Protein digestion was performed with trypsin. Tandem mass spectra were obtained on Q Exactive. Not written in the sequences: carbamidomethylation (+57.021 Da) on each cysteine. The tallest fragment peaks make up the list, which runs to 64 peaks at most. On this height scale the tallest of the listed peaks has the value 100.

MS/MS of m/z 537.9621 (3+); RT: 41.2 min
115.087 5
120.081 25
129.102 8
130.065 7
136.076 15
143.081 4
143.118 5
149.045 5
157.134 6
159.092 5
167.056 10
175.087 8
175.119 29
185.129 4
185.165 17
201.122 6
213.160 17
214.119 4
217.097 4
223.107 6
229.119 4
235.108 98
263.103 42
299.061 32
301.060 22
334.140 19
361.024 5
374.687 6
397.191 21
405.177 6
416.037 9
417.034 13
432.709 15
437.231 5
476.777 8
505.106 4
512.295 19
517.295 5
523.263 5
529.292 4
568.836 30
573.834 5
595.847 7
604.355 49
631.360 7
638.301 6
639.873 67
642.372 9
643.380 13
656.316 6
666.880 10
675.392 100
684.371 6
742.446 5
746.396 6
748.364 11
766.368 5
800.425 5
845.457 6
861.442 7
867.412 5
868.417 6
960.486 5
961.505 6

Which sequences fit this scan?
DFAAALATAHQAIRR [secure, 99%]

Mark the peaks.
115.09: int AA-CO
120.08: Imm-F
143.08: int AA
157.13: int AL-CO
175.12: y1
185.13: int AL
214.12: int AAA
235.11: a2
263.10: b2
334.14: b3
405.18: b4
476.78: y8(2+)
512.30: y9(2+)
568.84: y10(2+)
595.85: y11-NH3(2+)
604.36: y11(2+)
631.36: y12-NH3(2+)
639.87: y12(2+)
666.88: y13-NH3(2+)
675.39: y13(2+)

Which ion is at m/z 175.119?
m/z 175.119 is y1: the last residue (R), charge 1+.

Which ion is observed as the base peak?
Ion y13(2+) is the peak at m/z 675.392: the last 13 residues (AAALATAHQAIRR), charge 2+.

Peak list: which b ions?
b2, b3 and b4.